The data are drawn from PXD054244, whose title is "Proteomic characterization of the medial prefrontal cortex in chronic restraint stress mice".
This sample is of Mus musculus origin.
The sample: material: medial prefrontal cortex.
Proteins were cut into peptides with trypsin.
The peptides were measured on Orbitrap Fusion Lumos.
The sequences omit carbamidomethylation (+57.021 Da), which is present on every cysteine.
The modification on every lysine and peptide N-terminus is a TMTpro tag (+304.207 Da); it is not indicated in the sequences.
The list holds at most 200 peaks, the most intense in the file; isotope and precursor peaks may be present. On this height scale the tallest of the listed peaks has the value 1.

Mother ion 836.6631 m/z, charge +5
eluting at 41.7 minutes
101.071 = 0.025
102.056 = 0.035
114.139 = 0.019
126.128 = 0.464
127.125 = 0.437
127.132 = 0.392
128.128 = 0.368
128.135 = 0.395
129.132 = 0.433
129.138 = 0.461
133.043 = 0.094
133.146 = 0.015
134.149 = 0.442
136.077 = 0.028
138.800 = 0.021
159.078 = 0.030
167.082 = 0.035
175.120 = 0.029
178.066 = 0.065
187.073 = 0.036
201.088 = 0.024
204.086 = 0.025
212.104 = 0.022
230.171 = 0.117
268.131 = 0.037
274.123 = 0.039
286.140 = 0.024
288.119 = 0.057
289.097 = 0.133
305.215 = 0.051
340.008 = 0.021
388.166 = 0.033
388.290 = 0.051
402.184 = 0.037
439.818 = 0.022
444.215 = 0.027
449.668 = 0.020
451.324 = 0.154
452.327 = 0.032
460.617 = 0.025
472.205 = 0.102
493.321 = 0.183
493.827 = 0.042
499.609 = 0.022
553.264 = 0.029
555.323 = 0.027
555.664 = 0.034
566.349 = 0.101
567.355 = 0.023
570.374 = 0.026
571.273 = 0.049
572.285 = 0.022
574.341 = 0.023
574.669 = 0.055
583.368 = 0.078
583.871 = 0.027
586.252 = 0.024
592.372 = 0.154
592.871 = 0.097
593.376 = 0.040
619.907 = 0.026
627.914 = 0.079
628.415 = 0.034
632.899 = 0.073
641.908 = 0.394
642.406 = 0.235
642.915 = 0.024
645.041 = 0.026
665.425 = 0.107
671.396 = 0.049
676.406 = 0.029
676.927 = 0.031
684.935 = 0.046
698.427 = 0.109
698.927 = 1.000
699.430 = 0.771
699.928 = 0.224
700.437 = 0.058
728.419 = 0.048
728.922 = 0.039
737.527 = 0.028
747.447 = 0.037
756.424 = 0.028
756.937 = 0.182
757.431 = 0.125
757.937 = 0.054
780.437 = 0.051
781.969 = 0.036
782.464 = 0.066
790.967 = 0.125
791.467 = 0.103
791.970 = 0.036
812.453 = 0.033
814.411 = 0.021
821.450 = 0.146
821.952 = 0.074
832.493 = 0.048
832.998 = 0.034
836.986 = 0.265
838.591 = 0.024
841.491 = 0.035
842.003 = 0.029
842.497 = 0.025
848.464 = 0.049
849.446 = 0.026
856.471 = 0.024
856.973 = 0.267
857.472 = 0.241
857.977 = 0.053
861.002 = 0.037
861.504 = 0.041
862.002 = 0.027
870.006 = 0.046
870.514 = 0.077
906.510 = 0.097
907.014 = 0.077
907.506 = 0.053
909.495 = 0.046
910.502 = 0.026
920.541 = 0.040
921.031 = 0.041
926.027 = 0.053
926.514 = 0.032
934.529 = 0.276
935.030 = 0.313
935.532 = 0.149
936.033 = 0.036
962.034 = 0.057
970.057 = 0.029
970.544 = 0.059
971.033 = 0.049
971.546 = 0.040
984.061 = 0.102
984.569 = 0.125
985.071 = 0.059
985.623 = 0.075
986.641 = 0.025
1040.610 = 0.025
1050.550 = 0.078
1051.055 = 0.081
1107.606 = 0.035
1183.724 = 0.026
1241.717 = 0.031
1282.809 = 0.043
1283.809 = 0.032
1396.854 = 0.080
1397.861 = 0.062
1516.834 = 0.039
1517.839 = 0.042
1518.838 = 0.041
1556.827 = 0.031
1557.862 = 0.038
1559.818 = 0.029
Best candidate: KTFPTVNPSTGEVICQVAEGNKEDVDK, probability 0.99
Modifications: only the fixed ones; Elemental formula: C158[13C]28H304N38[15N]8O58S; Error: +2.8 ppm; Bond coverage: 24 of 26; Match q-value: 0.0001; Protein: Aldehyde dehydrogenase, mitochondrial (Aldh2, P47738); Stretches of unproven order: T2-F3, P4-T5
Annotated peaks: {"451.324": "y1", "566.349": "y2", "665.425": "y3", "780.437": "y4", "909.495": "y5", "671.396": "y6++", "728.419": "y7++", "756.937": "y8++", "821.450": "y9++", "856.973": "y10++", "906.510": "y11++", "970.544": "y12++", "1050.550": "y13++", "737.527": "b1", "985.623": "b3", "493.321": "b3++", "1183.724": "b5", "592.372": "b5++", "1282.809": "b6", "641.908": "b6++", "1396.854": "b7", "698.927": "b7++", "747.447": "b8++", "790.967": "b9++", "841.491": "b10++", "870.006": "b11++", "934.529": "b12++", "984.061": "b13++", "1040.610": "b14++", "812.453": "y9-H2O++", "848.464": "y10-NH3++", "962.034": "y12-NH3++", "583.368": "b5-H2O++", "632.899": "b6-H2O++", "781.969": "b9-H2O++", "782.464": "b9-NH3++", "832.493": "b10-H2O++", "861.002": "b11-H2O++", "926.027": "b12-NH3++", "159.078": "int TG", "187.073": "int GE", "201.088": "int AE", "212.104": "int NP", "268.131": "int PST-H2O", "274.123": "int IC", "286.140": "int PST", "288.119": "int TGE", "289.097": "int CQ", "388.166": "int CQV", "402.184": "int ICQ", "472.205": "int PSTGE", "571.273": "int PSTGEV", "101.071": "imm. Q", "102.056": "imm. E", "133.043": "imm. C(cam)", "305.215": "cleaved tag", "126.128": "reporter ion", "127.125": "reporter ion", "127.132": "reporter ion", "128.128": "reporter ion", "128.135": "reporter ion", "129.132": "reporter ion", "129.138": "reporter ion", "133.146": "reporter ion", "134.149": "reporter ion", "452.327": "y1 M+1", "493.827": "b3++ M+1", "567.355": "y2 M+1", "583.871": "b5-H2O++ M+1", "592.871": "b5++ M+1", "593.376": "b5++ M+2", "642.406": "b6++ M+1", "699.430": "b7++ M+1", "699.928": "b7++ M+2", "700.437": "b7++ M+3", "728.922": "y7++ M+1", "791.467": "b9++ M+1", "791.970": "b9++ M+2", "821.952": "y9++ M+1", "832.998": "b10-H2O++ M+1", "857.472": "y10++ M+1", "857.977": "y10++ M+2", "861.504": "b11-H2O++ M+1", "862.002": "b11-H2O++ M+2", "870.514": "b11++ M+1", "907.014": "y11++ M+1", "910.502": "y5 M+1", "935.030": "b12++ M+1", "935.532": "b12++ M+2", "936.033": "b12++ M+3", "984.569": "b13++ M+1", "985.071": "b13++ M+2", "1051.055": "y13++ M+1", "1283.809": "b6 M+1", "1397.861": "b7 M+1"}